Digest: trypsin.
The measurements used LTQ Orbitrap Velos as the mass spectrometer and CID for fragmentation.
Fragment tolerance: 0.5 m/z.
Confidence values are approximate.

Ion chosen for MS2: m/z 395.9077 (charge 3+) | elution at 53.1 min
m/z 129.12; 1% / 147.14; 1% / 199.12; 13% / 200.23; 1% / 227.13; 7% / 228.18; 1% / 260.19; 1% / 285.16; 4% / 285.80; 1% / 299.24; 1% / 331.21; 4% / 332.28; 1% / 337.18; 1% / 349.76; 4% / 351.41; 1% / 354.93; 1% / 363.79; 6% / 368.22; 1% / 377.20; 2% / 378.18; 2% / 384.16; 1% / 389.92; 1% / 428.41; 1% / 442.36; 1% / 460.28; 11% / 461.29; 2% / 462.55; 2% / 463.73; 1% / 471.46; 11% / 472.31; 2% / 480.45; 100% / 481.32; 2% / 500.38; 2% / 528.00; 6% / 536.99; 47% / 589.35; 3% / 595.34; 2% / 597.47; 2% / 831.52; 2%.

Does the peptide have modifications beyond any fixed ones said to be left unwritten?
Modifications to report: none.

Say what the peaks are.
199.12 is a2 | 227.13 is b2 | 331.21 is y3 | 363.79 is b6^2 | 460.28 is y4 | 461.29 is y4 isotope | 471.46 is y8-18^2 | 480.45 is y8^2 | 528.00 is y9-18^2 | 536.99 is y9^2 | 589.35 is y5 | 831.52 is y7

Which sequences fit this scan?
LIKELEEALK (99%)

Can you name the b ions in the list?
b2 and b6.